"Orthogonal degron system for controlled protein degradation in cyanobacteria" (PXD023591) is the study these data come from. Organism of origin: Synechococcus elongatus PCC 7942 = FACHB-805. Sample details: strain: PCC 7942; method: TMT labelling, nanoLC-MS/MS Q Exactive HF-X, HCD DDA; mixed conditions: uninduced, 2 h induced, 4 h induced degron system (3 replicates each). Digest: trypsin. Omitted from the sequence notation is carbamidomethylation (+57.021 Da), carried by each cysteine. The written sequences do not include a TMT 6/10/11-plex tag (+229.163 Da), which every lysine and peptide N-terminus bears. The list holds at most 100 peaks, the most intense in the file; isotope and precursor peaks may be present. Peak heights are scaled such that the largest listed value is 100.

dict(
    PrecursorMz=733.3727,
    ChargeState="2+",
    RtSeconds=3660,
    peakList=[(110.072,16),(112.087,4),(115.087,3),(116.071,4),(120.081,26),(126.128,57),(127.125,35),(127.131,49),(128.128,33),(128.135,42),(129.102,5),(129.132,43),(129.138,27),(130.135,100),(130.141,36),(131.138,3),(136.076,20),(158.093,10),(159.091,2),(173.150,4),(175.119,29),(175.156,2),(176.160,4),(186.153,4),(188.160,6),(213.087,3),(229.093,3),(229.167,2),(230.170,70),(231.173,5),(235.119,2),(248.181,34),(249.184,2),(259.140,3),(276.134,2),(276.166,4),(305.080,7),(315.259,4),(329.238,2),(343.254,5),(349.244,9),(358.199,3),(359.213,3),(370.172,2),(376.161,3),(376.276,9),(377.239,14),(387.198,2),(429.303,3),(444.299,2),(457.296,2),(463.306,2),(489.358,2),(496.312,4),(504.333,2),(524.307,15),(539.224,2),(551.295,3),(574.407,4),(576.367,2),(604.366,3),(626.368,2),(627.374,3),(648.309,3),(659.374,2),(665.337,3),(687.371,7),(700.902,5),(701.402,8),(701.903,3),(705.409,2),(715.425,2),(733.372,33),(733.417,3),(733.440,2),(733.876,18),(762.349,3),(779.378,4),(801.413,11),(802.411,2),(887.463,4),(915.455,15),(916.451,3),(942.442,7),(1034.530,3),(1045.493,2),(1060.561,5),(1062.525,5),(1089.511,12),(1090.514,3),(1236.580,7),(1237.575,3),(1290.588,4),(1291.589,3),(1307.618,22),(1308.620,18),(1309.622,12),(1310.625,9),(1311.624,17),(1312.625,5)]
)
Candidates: {"FFYNNFQTR": "99%"}
PTMs: only the fixed ones
Molecular formula: C67[13C]4H97N16[15N]O17
Monoisotopic mass: 1464.7353 Da
Mass error: -3.0 ppm
Cleavages seen: 8 of 8
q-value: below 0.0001
Measured neutral mass: 1464.731 Da
Explained peaks: 112.09: imm(R-NH3); 120.08: imm(F); 126.13: reporter; 127.13: reporter; 127.13: reporter; 128.13: reporter; 128.14: reporter; 129.13: reporter; 129.14: reporter; 130.14: reporter; 130.14: reporter; 131.14: reporter; 136.08: imm(Y); 158.09: y(1)-NH3; 175.12: y(1); 230.17: whole tag; 231.17: whole tag isotope; 259.14: y(2)-NH3; 276.17: y(2); 349.24: a(1); 376.16: internal NNF; 377.24: b(1); 387.20: y(3)-NH3; 496.31: a(2); 524.31: b(2); 539.22: internal FYNN; 551.30: y(4); 648.31: y(5)-NH3; 659.37: a(3); 665.34: y(5); 687.37: b(3); 733.37: precursor^2+; 733.88: precursor^2+ isotope; 762.35: y(6)-NH3; 779.38: y(6); 801.41: b(4); 802.41: b(4) isotope; 887.46: a(5); 915.46: b(5); 916.45: b(5) isotope; 942.44: y(7); 1034.53: a(6); 1045.49: b(6)-NH3; 1062.53: b(6); 1089.51: y(8); 1090.51: y(8) isotope